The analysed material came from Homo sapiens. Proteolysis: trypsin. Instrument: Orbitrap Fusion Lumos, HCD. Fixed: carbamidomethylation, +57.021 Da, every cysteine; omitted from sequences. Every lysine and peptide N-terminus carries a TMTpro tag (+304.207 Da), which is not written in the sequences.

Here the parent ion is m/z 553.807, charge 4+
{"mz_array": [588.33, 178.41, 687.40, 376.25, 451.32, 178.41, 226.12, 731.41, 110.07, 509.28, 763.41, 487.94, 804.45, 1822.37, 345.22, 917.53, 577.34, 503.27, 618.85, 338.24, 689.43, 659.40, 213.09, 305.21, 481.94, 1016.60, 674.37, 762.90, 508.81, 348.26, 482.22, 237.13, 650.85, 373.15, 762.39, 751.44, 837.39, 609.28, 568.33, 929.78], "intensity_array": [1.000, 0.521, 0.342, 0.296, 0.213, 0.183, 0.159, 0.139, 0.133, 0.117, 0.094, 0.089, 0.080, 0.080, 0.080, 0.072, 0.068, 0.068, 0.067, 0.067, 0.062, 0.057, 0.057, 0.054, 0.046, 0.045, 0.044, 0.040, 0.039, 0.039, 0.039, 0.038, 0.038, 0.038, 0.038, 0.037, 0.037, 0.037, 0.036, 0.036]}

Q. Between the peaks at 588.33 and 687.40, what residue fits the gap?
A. That is a gap of 99.07, so it matches valine (V) (residue mass 99.07).

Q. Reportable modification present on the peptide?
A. Yes, namely oxidation on M7.

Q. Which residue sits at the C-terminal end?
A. It is lysine (K).

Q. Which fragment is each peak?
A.
y1	451.32
y3	689.43
y3++	345.22
y4	804.45
y5	917.53
y6	1016.60
y6++	508.81
y7++	577.34
y8++	650.85
y10++	763.41
y10+++	509.28
b1	376.25
b3	588.33
b4	687.40
b11++	762.39
y7-H2O++	568.33
y8-CH4SO++	618.85
y10-CH4SO++	731.41
a1	348.26
a4	659.40
int(PD)	213.09
int(PQ)	226.12
int(HV)	237.13
int(PQM(ox))	373.15
int(PQM(ox)HV)	609.28
imm. H	110.07
tag ion	305.21
b11++ isotope	762.90

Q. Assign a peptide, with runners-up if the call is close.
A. APDVPQM(ox)HVIDHTK, 98%

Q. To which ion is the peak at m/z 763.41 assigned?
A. That's y10++ at m/z 763.41, in other words the last 10 residues (PQMHVIDHTK), charge 2+.

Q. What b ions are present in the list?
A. b1, b3, b4 and b11.

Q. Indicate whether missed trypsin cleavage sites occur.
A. No missed cleavages.